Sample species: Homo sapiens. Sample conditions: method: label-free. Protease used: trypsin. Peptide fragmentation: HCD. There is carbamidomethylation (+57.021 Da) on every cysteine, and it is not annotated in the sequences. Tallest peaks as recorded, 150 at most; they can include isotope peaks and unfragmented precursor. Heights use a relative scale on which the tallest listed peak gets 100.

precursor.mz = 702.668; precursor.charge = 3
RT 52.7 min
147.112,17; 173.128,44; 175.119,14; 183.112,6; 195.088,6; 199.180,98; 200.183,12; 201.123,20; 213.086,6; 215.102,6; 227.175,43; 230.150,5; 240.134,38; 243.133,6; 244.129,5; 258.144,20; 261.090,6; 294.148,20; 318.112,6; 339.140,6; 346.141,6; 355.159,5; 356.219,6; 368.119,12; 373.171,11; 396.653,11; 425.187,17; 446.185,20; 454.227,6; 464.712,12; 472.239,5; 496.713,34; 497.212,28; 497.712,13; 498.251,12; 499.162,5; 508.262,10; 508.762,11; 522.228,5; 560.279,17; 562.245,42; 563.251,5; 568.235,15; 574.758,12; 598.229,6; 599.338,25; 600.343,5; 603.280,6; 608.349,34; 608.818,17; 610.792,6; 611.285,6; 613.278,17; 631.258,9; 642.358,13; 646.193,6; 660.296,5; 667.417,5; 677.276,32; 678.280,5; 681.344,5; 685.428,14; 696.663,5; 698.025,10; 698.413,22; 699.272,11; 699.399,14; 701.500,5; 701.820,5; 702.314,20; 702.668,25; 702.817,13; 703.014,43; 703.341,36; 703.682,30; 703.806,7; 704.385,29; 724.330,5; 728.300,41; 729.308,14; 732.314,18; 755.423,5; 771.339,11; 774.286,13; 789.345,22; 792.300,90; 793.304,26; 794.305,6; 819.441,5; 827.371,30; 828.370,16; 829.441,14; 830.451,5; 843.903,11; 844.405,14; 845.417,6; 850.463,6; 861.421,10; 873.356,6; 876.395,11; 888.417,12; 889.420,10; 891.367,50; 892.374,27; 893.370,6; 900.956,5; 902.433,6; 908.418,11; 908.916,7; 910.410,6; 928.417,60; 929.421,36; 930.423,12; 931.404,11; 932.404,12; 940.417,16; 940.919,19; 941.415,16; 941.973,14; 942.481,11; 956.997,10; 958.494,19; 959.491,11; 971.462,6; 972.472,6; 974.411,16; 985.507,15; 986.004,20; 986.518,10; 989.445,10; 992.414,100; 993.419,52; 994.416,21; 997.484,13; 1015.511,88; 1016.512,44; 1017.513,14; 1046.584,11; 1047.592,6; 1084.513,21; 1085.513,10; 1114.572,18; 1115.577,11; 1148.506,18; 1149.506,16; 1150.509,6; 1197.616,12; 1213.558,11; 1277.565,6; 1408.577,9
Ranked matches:
#1 IIEKDVMEGVTVDDHMM[Oxidation]K [95%]
PTMs: oxidation on M17
Calculated monoisotopic mass: 2104.9843 Da
Intensity explained: 72%
Bond coverage: 15 of 17
Source protein: DBIRD complex subunit ZNF326 (ZNF326, Q5BKZ1)
Taxon: Homo sapiens
Observed mass: 2104.982 Da
Stretches of unproven order: K4-D5
Annotation:
- 992.414: y8
- 199.180: a2
- 792.300: y6
- 1015.511: b9
- 928.417: y8-CH4SO
- 993.419: y8 isotope
- 891.367: y7
- 173.128: int. VT-CO
- 1016.512: b9 isotope
- 227.175: b2
- 562.245: y4
- 728.300: y6-CH4SO
- 240.134: int. EK-H2O
- 929.421: y8-CH4SO isotope
- 496.713: y8²⁺
- 677.276: y5
- 827.371: y7-CH4SO
- 497.212: y8²⁺ isotope
- 892.374: y7 isotope
- 793.304: y6 isotope
- 599.338: b5
- 702.668: p³⁺
- 698.413: b6
- 994.416: y8 2nd isotope
- 1084.513: y10-CH4SO
- 294.148: y2
- 201.123: int. VT
- 446.185: y7²⁺
- 258.144: int. EK
- 940.919: y16²⁺ isotope
- 958.494: b8
- 1114.572: b10
- 1148.506: y10
- 613.278: y5-CH4SO
- 147.112: y1
- 425.187: y3
- 1149.506: y10 isotope
- 828.370: y7-CH4SO isotope
- 941.415: y16²⁺ 2nd isotope
- 940.417: y16²⁺
- 974.411: y8-H2O
- 829.441: b7
- 729.308: y6-CH4SO isotope
- 1017.513: b9 2nd isotope
- 497.712: y8²⁺ 2nd isotope
- 774.286: y6-H2O
- 997.484: b9-H2O
- 368.119: int. DDH
- 930.423: y8-CH4SO 2nd isotope
- 200.183: a2 isotope
- 464.712: y8-CH4SO²⁺
- 574.758: y10²⁺
- 1197.616: b11-H2O
- 498.251: y4-CH4SO
- 959.491: b8 isotope
- 1115.577: b10 isotope
- 931.404: y16-H2O²⁺
- 1213.558: y11-CH4SO
- 396.653: y6²⁺
- 373.171: int. EKD
- 908.418: y16-CH4SO²⁺
- 508.762: b9²⁺ isotope
- 508.262: b9²⁺
- 1085.513: y10-CH4SO isotope
- 1408.577: y12
- 908.916: y16-CH4SO²⁺ isotope
- 243.133: int. IE
- 356.219: b3
- 1150.509: y10 2nd isotope
- 261.090: int. ME
- 215.102: int. DV
- 893.370: y7 2nd isotope
- 339.140: y5²⁺
- 794.305: y6 2nd isotope
- 346.141: int. DVM
- 1277.565: y11
- 183.112: int. VT-H2O
- 318.112: int. MEG
- 873.356: y7-H2O
- 696.663: p-H2O³⁺
- 499.162: int. DDHM
- 563.251: y4 isotope
- 678.280: y5 isotope
- 230.150: y2-CH4SO
- 355.159: int. EKD-H2O
- 830.451: b7 isotope
- 472.239: int. EKDV
- 244.129: int. KD
- 600.343: b5 isotope